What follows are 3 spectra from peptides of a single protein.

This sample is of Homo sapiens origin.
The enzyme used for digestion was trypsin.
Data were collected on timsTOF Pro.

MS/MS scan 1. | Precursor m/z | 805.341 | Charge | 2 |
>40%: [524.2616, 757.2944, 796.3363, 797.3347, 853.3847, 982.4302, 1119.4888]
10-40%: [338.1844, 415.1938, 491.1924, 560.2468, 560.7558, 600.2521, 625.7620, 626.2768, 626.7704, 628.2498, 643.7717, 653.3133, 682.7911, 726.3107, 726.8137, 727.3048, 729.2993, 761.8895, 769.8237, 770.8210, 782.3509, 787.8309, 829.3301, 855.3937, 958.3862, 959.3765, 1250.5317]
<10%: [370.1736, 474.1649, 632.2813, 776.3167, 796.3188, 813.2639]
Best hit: ASSNMHEAEEWYR - 0.99
Fragment assignments: 338.1844 is y2, 524.2616 is y3, 653.3133 is y4, 782.3509 is y5, 853.3847 is y6, 982.4302 is y7, 1119.4888 is y8, 560.2468 is y8^2, 1250.5317 is y9, 625.7620 is y9^2, 682.7911 is y10^2, 726.3107 is y11^2, 769.8237 is y12^2, 491.1924 is b5, 628.2498 is b6, 757.2944 is b7, 474.1649 is b5-NH3, 729.2993 is a7, 796.3363 is precursor-H2O^2, 726.8137 is y11^2+i

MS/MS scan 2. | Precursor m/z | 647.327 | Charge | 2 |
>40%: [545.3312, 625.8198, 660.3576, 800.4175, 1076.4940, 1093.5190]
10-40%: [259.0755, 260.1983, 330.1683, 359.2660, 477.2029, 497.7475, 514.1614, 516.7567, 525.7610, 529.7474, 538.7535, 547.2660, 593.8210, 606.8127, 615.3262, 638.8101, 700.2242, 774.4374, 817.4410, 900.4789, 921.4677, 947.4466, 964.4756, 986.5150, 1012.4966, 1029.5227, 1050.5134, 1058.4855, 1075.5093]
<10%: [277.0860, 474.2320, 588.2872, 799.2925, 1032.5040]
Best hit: TVEM[+15.9949]R[+0.9840]DGEVIK - 0.90
Fragment assignments: 260.1983 is y2, 359.2660 is y3, 545.3312 is y5, 660.3576 is y6, 817.4410 is y7, 964.4756 is y8, 1093.5190 is y9, 547.2660 is y9^2, 330.1683 is b3, 477.2029 is b4, 800.4175 is y7-NH3, 900.4789 is y8-CH4SO, 947.4466 is y8-NH3, 474.2320 is y8-NH3^2, 1029.5227 is y9-CH4SO, 1075.5093 is y9-H2O, 1076.4940 is y9-NH3, 538.7535 is y9-NH3^2, 588.2872 is y10-NH3^2, 615.3262 is precursor-CH4SO^2, 638.8101 is precursor-NH3^2, 259.0755 is EM[+15.9949]-H2O internal, 277.0860 is EM[+15.9949] internal

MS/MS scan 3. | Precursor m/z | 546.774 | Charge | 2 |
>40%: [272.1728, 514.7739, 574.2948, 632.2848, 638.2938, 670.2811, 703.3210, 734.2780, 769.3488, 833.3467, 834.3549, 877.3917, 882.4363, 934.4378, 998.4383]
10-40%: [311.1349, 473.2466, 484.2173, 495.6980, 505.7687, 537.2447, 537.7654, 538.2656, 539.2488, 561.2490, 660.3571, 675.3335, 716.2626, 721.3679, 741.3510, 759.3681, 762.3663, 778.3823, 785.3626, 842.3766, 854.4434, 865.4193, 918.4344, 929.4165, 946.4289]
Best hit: EM[+15.9949]RDGEVIK - 0.99
Fragment assignments: 660.3571 is y6, 734.2780 is b6, 833.3467 is b7, 946.4289 is b8, 473.2466 is y8-H2O^2, 484.2173 is b4-CH4SO, 670.2811 is b6-CH4SO, 716.2626 is b6-H2O, 769.3488 is b7-CH4SO, 882.4363 is b8-CH4SO, 929.4165 is b8-NH3, 918.4344 is a8, 514.7739 is precursor-CH4SO^2, 537.7654 is precursor-H2O^2, 538.2656 is precursor-NH3^2

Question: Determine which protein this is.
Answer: Glial fibrillary acidic protein (GFAP, P14136).

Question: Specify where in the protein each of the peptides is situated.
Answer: ASSNMHEAEEWYR (246-258), TVEMRDGEVIK (412-422), EMRDGEVIK (414-422).

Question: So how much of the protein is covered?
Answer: 24 out of 432 residues (6%).